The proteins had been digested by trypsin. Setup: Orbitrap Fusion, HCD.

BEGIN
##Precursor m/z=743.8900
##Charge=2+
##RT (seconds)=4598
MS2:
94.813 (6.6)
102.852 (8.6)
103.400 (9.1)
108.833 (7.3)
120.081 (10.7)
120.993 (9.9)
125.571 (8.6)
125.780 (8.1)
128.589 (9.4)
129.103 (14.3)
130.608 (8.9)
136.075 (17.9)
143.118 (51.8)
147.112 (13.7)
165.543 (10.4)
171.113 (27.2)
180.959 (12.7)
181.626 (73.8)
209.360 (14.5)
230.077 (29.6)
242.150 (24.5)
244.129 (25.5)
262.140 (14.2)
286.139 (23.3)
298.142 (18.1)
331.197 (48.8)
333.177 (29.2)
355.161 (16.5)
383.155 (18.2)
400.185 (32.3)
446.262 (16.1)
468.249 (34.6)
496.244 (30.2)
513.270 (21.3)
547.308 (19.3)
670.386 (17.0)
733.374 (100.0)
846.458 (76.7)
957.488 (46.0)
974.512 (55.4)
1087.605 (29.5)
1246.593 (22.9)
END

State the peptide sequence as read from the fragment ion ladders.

From precursor m/z 743.8900 and charge 2+, the neutral mass comes to 1485.765 Da.

y-ion series, C-terminus onward, starting at 19.018 (water plus a proton):
y1 147.112: +128.094 = K
y2 262.140: +115.028 = D
y3 333.177: +71.037 = A
y4 446.262: +113.085 = L/I
y5 547.308: +101.046 = T
y? 733.374: +186.066 = perhaps W, or A + D, or E + G (order unknown)
y? 846.458: +113.084 = L/I
y? 974.512: +128.054 = Q
y? 1087.605: +113.093 = L/I
What remains between the final y ion and the whole peptide (MH+)? 399.17 = residues not identified by this step

From the N-terminus, the b series, with one proton (1.007) as its origin:
b2 171.113: +170.106 = perhaps A + V, or G + L/I (order unknown)
b3 286.139: +115.026 = D
b4 400.185: +114.046 = N
b5 513.270: +113.085 = L/I

What the steps support is (170.106 Da)DNLQL(186.066 Da)TLADK; they leave the rest open. L = Leu or Ile.

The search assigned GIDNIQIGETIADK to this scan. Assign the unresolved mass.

170.106: GI, 170.106 by calculation
186.066: GE, 186.064 by calculation
Peptide mass: 1485.767 Da (calculated).

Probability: 0.99
Peak annotations: y1-18 (129.103), a2 (143.118), y1 (147.112), b2 (171.113), internal-DN (230.077), internal-IQ (242.150), y2-18 (244.129), y2 (262.140), b3 (286.139), y3 (333.177), b4-17 (383.155), b4 (400.185), y4 (446.262), b5-17 (496.244), b5 (513.270), y5 (547.308), y7 (733.374), y8 (846.458), y9-17 (957.488), y9 (974.512), y10 (1087.605)